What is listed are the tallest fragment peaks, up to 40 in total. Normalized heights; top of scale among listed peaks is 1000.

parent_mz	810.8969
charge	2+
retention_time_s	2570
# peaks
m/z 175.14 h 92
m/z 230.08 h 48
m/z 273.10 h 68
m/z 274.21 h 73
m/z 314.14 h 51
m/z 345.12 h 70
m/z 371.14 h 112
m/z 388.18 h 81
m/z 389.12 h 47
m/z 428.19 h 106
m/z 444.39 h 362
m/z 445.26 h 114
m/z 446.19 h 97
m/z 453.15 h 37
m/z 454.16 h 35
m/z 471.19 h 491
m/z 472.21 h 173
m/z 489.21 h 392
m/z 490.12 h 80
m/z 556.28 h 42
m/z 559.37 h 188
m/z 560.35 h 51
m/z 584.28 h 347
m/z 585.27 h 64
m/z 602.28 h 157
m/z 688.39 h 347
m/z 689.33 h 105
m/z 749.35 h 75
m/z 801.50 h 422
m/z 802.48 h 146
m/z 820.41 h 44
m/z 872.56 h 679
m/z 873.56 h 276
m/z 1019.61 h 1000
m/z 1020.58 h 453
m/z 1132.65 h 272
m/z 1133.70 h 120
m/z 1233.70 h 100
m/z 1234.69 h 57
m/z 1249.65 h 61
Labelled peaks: 175.14 = y1+ | 274.21 = y2+ | 444.39 = y4+ | 559.37 = y5+ | 688.39 = y6+ | 801.50 = y7+ | 872.56 = y8+ | 1019.61 = y9+ | 1132.65 = y10+ | 1233.70 = y11+ | 273.10 = b3+ | 388.18 = b4+ | 489.21 = b5+ | 602.28 = b6+ | 749.35 = b7+ | 820.41 = b8+ | 371.14 = b4-NH3+ | 471.19 = b5-H2O+ | 584.28 = b6-H2O+ | 445.26 = y4+ 13C | 472.21 = b5-H2O+ 13C | 490.12 = b5+ 13C | 560.35 = y5+ 13C | 689.33 = y6+ 13C | 802.48 = y7+ 13C | 873.56 = y8+ 13C | 1020.58 = y9+ 13C | 1133.70 = y10+ 13C
Match: [+43.0058]-GGDDTLFALEDGIVR, 75%
Neutral mass: 1619.779 Da

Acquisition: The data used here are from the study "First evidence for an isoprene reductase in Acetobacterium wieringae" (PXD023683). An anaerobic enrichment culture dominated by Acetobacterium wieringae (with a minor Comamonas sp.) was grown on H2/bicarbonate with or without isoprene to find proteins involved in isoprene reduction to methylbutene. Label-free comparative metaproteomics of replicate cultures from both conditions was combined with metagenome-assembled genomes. Experimental condition: organism: enrichment culture (Acetobacterium wieringae and Comamonas sp.); material: cells; medium: H2/bicarbonate minimal medium; treatment: isoprene; time: 10 days. Digestion of the proteins employed trypsin. Instrument and fragmentation method: Orbitrap Fusion Lumos, HCD. Fragment tolerance: 0.5 m/z.